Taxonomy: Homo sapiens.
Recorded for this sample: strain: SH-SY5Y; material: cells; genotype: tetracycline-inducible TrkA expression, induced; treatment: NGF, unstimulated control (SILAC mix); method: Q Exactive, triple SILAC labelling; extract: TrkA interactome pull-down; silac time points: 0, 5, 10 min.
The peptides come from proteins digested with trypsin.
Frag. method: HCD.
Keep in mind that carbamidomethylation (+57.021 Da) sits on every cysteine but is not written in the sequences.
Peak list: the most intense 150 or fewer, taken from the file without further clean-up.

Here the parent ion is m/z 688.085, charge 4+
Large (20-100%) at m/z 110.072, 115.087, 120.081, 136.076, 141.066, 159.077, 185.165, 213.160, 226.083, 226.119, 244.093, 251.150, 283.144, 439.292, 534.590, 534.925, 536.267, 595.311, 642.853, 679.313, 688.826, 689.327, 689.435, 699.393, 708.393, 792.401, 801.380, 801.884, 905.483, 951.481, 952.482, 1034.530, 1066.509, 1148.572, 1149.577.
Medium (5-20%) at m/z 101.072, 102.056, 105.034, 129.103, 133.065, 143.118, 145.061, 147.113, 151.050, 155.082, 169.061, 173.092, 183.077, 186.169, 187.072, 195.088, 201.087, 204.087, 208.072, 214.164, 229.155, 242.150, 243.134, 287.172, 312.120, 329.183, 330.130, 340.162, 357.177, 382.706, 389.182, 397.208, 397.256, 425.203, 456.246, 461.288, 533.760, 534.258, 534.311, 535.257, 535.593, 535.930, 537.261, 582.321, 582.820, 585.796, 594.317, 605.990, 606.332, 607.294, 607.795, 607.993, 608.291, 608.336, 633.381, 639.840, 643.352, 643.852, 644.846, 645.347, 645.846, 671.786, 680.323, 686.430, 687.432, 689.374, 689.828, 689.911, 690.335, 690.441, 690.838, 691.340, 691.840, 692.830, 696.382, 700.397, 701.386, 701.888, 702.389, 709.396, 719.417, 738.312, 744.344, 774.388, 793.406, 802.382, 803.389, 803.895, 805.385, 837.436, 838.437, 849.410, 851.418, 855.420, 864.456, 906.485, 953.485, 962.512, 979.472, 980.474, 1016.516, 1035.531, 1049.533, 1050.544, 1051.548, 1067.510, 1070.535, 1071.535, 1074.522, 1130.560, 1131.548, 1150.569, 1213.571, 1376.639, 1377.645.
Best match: [+42.0106]-GSGLQGHIIENPQYFSDACVHHIK
ID confidence: confident
Modified residues: acetylation on the N-terminus; Molecular formula: C121H181N35O37S; Theoretical neutral mass: 2748.3078 Da; Bond coverage: 18 of 23; From protein: High affinity nerve growth factor receptor (NTRK1, P04629); Residues: 483-506; Species: Homo sapiens; Measured neutral mass: 2748.311 Da; Order not fixed by the main ion series: G1-S2, Q5-H7, P12-Q13, H22-I23
Peak assignments: 147.113 -> y1, 397.256 -> y3, 534.311 -> y4, 633.381 -> y5, 397.208 -> y6++, 864.456 -> y7, 979.472 -> y8, 1066.509 -> y9, 533.760 -> y9++, 1213.571 -> y10, 607.294 -> y10++, 1376.639 -> y11, 801.380 -> y13++, 534.590 -> y13+++, 187.072 -> b2, 244.093 -> b3, 357.177 -> b4, 679.313 -> b7, 340.162 -> b7++, 792.401 -> b8, 905.483 -> b9, 1034.530 -> b10, 1148.572 -> b11, 129.103 -> y1-H2O, 744.344 -> y12-NH3++, 169.061 -> b2-H2O, 226.083 -> b3-H2O, 774.388 -> b8-H2O, 1016.516 -> b10-H2O, 1130.560 -> b11-H2O, 1131.548 -> b11-NH3, 159.077 -> a2, 329.183 -> a4, 389.182 -> int. PQY, 738.312 -> int. PQYFSD, 101.072 -> Imm-Q, 102.056 -> Imm-E, 110.072 -> Imm-H, 120.081 -> Imm-F, 136.076 -> Imm-Y, 534.258 -> y9++ 13C, 534.925 -> y13+++ 13C, 535.257 -> y13+++ 13C2, 535.593 -> y13+++ 13C3, 607.795 -> y10++ 13C, 608.291 -> y10++ 13C2, 680.323 -> b7 13C, 793.406 -> b8 13C, 801.884 -> y13++ 13C, 802.382 -> y13++ 13C2, 906.485 -> b9 13C, 980.474 -> y8 13C, 1035.531 -> b10 13C, 1067.510 -> y9 13C, 1149.577 -> b11 13C, 1377.645 -> y11 13C